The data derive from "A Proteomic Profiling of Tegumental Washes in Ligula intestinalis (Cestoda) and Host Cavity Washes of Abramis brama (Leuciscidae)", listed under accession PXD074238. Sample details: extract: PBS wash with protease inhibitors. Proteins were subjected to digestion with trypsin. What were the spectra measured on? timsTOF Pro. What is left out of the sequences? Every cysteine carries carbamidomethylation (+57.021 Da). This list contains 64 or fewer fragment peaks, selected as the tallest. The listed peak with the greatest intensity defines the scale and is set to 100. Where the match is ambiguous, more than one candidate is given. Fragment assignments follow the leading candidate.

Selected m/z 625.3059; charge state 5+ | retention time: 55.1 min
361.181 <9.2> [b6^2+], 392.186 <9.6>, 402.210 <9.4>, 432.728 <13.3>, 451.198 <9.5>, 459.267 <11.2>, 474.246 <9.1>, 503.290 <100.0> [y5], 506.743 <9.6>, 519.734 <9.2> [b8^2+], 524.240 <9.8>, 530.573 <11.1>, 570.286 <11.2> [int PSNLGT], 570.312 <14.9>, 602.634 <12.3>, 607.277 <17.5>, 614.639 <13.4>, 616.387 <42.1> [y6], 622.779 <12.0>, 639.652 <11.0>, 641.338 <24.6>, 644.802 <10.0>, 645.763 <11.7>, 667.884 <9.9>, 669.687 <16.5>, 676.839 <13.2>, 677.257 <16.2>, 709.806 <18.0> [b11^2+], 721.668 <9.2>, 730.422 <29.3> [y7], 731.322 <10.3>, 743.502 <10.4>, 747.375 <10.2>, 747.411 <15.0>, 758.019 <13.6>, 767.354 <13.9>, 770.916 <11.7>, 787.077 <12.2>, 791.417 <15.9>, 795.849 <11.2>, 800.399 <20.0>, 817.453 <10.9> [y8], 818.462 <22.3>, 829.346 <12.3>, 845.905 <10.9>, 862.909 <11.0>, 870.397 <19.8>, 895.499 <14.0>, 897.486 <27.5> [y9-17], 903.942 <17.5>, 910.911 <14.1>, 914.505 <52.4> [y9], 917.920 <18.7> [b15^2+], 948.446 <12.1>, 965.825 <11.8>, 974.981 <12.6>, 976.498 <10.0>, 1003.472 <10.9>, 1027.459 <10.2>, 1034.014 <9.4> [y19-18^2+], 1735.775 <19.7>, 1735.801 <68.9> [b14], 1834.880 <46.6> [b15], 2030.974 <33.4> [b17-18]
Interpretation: KHNHGFMWNEHLGFVLTCPSNLGTGLR
Match confidence: 90%
Modifications: only the fixed ones | Formula: C139H208N42O37S2 | Calculated mass: 3121.5127 Da | Mass error: -6.3 ppm | Matched intensity: 43% | Measured neutral mass: 3121.493 Da